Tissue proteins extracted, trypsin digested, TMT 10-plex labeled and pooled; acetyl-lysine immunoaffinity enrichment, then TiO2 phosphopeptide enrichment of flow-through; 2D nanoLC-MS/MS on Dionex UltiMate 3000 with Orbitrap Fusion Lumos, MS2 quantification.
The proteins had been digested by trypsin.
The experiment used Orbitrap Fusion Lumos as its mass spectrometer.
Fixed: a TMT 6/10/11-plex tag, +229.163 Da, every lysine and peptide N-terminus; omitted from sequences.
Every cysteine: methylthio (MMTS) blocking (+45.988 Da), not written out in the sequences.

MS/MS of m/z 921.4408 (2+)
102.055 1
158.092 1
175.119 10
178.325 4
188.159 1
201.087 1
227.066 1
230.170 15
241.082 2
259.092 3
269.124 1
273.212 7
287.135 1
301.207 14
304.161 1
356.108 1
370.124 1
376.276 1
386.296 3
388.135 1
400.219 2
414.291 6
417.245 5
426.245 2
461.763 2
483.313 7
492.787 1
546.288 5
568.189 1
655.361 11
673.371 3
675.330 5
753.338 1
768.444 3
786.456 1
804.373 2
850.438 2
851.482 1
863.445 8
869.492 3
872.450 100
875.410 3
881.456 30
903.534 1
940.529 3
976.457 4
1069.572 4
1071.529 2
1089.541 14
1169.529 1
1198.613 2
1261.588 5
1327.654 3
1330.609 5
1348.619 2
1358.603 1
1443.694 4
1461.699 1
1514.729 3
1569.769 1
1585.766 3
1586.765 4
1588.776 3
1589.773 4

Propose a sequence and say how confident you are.
AIS[+79.9663]GDLTAEEELER
Confidence in the match: 0.99

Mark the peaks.
102.055 imm(E)
158.092 y1-17
175.119 y1
201.087 int AE
230.170 whole tag
241.082 int EE-18
259.092 int EE
273.212 a1
287.135 y2-17
301.207 b1
304.161 y2
370.124 int EEE-18
386.296 a2
388.135 int EEE
400.219 y3-17
414.291 b2
417.245 y3
483.313 b3-98
546.288 y4
655.361 b5-98
675.330 y5
753.338 b5
768.444 b6-98
804.373 y6
869.492 b7-98
872.450 p-98^2
875.410 y7
940.529 b8-98
976.457 y8
1069.572 b9-98
1071.529 y9-18
1089.541 y9
1198.613 b10-98
1261.588 y11
1327.654 b11-98
1330.609 y12-98
1443.694 y13-98

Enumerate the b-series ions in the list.
b1, b2 and b5.

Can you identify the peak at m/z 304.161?
Ion y2 is the peak at m/z 304.161: the last 2 residues (ER), charge 1+.

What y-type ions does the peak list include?
y1, y2, y3, y4, y5, y6, y7, y8, y9 and y11.

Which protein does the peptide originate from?
Voltage-dependent L-type calcium channel subunit alpha-1S (Cacna1s, Q02789), residues 1573 to 1586.